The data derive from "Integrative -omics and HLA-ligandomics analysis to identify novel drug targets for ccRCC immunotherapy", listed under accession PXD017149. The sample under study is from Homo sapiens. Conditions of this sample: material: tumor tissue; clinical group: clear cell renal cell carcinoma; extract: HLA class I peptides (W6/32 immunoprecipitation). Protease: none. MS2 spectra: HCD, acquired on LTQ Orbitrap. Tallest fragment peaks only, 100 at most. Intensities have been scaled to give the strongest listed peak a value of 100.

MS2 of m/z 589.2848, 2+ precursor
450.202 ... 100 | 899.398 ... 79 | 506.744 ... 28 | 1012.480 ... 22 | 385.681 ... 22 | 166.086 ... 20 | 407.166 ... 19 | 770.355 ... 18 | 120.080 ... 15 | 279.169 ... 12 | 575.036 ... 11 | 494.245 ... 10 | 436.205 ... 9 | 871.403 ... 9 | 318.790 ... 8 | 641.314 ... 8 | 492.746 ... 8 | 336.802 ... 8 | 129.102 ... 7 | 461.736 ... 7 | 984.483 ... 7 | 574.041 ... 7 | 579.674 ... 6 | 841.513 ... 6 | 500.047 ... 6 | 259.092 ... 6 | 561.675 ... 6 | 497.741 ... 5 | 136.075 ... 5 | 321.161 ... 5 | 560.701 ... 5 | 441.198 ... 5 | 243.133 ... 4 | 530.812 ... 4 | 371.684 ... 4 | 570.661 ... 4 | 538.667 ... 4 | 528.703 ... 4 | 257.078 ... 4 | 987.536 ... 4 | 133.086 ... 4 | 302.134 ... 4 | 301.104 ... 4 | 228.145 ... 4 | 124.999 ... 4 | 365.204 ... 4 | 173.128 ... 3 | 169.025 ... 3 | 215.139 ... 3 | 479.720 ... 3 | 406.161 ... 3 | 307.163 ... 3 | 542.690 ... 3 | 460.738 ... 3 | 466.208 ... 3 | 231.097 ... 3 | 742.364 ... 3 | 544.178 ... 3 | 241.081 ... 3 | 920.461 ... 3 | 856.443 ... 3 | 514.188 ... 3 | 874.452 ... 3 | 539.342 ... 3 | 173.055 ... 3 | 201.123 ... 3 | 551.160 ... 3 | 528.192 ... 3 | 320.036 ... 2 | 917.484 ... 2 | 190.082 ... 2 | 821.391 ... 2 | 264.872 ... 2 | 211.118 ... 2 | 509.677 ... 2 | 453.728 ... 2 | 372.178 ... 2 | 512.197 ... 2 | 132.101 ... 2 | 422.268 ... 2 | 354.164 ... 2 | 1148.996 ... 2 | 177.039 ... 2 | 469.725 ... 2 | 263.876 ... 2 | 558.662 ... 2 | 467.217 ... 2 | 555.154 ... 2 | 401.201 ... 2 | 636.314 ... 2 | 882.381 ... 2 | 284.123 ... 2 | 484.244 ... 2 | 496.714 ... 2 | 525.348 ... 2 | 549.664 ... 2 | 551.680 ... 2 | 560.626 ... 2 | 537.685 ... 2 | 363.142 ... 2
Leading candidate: ARHEFEELF
ID confidence: 99%
Other candidates: none close
PTMs: none | Calculated monoisotopic mass: 1176.5564 Da | Precursor error: -1.1 ppm | Matched intensity: 60% | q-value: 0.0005 | From protein: Ubiquitin-like modifier-activating enzyme 7 (UBA7, P41226) | Residues: 615-623 | Protein's organism: Homo sapiens | Measured neutral mass: 1176.555 Da
Matched peaks:
120.08,imm(F)
166.09,y1
211.12,b2-NH3
215.14,int. EL-CO
228.15,b2
231.10,int. EE-CO
241.08,int. EE-H2O
243.13,int. EL
259.09,int. EE
279.17,y2
321.16,b5++
354.16,int. EEL-H2O
365.20,b3
372.18,int. EEL
385.68,b6++
406.16,int. EFE
441.20,b7-H2O++
450.20,b7++
494.25,b4
497.74,b8-H2O++
506.74,b8++
641.31,b5
742.36,a6
770.36,b6
871.40,a7
899.40,b7
984.48,a8
1012.48,b8